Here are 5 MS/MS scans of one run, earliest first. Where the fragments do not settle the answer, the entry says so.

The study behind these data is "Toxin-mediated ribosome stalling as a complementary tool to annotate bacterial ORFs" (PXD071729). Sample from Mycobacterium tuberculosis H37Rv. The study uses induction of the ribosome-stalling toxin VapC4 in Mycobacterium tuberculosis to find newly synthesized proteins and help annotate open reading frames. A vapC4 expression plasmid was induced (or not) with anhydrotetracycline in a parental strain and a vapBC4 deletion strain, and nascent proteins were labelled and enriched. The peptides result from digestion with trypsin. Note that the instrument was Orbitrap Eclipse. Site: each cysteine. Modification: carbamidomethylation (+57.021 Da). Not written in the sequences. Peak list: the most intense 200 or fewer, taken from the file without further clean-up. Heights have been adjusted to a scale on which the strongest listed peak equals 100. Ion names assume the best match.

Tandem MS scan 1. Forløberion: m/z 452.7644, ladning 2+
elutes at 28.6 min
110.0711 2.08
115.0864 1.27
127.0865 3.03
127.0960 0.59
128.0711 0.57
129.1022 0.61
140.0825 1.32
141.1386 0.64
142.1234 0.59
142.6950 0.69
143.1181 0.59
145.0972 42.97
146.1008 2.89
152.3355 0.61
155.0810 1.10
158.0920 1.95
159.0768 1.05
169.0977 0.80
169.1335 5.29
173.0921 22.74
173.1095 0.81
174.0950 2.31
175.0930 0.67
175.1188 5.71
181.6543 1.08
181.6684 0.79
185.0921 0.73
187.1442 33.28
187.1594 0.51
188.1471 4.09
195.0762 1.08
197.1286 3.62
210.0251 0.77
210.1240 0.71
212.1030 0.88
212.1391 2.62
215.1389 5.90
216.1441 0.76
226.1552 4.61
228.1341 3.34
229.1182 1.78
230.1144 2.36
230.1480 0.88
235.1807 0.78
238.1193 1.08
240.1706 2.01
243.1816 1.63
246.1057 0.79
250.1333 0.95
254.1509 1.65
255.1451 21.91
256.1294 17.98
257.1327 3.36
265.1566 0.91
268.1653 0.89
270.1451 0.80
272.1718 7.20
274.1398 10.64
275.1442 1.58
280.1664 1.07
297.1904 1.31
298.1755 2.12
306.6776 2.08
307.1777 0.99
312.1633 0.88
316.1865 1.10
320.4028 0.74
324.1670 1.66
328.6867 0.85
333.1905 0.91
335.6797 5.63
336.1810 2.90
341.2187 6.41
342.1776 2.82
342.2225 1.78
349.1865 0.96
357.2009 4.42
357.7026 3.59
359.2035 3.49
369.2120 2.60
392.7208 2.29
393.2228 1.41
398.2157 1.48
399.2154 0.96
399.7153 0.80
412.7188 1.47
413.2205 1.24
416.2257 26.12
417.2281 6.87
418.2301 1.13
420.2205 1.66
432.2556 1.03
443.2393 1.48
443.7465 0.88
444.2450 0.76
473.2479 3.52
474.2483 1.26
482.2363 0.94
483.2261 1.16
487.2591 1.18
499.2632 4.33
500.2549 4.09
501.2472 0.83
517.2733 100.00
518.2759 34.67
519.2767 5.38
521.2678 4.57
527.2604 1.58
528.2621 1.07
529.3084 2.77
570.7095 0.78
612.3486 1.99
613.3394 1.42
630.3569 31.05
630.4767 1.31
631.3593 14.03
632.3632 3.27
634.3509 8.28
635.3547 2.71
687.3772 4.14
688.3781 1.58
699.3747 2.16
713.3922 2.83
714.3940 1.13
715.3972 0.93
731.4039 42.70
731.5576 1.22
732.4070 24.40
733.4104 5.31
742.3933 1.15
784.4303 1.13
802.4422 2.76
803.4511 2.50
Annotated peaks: no assignments
Peptide: unidentified

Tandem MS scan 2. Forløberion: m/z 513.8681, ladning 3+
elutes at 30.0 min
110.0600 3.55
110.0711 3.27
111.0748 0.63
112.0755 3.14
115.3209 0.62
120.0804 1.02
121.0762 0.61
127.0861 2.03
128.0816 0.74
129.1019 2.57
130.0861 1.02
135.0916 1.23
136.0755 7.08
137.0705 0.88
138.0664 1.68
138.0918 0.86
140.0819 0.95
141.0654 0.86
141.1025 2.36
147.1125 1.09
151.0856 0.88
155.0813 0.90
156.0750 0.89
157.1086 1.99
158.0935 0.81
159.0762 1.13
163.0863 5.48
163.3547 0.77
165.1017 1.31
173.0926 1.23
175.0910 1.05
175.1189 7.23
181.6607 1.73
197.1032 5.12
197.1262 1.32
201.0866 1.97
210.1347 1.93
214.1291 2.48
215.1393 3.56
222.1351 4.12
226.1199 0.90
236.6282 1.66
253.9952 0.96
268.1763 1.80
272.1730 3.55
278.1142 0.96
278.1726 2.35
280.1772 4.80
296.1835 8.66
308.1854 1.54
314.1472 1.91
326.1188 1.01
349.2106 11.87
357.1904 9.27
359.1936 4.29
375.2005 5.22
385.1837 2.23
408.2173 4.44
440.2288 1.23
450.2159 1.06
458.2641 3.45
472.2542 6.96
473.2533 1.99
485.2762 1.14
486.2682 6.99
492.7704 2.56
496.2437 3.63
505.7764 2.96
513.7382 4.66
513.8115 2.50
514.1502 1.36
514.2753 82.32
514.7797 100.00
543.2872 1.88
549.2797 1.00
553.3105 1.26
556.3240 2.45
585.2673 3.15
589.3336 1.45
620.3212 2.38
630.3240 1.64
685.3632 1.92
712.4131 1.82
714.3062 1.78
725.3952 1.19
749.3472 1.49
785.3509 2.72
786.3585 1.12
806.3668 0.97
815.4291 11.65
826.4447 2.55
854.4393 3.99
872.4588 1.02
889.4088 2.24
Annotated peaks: no assignments
Peptide: no reliable match

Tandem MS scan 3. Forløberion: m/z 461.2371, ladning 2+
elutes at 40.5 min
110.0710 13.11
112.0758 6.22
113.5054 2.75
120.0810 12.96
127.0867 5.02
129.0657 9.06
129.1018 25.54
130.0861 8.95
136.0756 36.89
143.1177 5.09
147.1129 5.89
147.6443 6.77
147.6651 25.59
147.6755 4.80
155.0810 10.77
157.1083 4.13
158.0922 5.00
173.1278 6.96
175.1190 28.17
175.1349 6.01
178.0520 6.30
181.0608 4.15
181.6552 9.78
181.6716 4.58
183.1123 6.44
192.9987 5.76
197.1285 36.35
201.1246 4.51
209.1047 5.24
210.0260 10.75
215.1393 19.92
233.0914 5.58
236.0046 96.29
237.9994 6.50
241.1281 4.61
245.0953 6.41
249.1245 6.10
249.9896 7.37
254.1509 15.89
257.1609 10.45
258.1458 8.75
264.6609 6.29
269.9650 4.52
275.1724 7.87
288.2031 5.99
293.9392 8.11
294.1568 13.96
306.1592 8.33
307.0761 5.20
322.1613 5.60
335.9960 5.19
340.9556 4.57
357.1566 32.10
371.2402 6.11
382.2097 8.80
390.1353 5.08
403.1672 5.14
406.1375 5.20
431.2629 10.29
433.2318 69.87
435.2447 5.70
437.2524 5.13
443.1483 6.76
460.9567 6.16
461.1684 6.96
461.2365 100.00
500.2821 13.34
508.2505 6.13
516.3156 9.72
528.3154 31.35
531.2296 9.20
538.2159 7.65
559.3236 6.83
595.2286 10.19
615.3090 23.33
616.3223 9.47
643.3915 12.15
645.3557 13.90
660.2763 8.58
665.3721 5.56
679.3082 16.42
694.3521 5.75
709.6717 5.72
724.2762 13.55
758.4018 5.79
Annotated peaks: no assignments
Peptide: no reliable match

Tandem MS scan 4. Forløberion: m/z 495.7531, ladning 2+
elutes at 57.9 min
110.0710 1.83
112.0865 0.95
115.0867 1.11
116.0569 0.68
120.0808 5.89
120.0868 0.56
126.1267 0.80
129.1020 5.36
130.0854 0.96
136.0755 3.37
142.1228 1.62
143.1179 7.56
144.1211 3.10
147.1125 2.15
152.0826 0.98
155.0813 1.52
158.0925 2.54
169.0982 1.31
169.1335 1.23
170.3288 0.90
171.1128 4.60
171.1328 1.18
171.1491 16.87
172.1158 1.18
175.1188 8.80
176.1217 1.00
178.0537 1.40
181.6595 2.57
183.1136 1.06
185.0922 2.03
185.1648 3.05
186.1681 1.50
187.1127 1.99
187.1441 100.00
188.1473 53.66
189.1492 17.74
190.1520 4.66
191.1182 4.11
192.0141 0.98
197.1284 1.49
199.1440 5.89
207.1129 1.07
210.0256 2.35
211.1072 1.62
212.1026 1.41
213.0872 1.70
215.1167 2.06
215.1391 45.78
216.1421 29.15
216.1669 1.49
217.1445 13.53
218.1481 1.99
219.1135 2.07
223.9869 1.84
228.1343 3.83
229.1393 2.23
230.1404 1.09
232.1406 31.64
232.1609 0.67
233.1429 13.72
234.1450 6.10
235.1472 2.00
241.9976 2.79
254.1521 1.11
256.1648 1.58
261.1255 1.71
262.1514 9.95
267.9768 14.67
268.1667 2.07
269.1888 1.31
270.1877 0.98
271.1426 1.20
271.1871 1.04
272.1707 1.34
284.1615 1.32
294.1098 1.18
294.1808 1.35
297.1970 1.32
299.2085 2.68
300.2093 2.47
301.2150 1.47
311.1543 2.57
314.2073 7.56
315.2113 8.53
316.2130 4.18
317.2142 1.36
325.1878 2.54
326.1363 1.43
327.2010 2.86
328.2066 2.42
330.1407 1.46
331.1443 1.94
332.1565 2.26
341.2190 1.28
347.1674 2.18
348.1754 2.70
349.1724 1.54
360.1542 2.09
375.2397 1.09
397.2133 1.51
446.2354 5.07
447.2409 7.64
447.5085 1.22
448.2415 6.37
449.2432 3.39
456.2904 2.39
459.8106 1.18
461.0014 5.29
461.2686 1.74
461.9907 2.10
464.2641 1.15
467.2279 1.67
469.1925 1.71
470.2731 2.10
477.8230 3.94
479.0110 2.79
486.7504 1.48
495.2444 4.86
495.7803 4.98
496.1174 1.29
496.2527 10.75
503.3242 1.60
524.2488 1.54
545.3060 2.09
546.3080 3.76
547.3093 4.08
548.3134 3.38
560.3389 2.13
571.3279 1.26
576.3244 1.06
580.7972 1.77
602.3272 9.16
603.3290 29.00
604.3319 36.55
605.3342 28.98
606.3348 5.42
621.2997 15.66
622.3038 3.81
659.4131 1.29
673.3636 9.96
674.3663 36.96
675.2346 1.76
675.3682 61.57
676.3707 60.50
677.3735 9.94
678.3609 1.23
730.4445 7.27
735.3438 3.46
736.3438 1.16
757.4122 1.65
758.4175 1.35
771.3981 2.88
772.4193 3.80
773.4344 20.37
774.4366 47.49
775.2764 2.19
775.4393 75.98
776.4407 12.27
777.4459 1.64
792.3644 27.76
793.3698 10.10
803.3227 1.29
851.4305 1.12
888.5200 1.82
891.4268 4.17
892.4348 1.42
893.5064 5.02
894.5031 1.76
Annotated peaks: no assignments
Peptide: no peptide assigned

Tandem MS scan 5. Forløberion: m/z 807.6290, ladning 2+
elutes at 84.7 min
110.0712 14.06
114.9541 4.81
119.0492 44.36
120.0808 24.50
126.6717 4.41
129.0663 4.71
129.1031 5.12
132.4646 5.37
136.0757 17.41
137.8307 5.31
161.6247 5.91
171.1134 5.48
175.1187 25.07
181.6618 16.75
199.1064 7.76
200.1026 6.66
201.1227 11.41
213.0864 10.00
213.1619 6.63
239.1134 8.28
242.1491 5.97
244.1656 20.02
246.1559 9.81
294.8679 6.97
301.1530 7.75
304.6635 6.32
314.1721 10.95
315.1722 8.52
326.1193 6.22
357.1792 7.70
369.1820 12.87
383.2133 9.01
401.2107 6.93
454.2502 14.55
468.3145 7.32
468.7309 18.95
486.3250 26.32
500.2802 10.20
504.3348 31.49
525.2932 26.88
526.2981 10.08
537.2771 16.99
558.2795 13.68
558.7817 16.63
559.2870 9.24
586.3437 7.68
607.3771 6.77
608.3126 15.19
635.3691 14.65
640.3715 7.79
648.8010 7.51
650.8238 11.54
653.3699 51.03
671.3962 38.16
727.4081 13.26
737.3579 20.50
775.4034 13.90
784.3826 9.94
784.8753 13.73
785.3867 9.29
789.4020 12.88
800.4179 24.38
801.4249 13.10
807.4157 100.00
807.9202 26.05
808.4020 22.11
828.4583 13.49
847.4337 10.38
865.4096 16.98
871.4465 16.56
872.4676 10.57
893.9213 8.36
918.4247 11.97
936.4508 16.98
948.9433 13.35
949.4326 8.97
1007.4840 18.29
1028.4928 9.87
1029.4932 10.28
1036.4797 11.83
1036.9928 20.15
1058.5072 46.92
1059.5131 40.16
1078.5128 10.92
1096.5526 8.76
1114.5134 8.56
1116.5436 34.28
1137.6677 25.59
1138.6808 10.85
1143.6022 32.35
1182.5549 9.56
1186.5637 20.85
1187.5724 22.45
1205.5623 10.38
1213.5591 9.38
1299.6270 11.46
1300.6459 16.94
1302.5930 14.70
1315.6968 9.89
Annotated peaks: no assignments
Peptide: unknown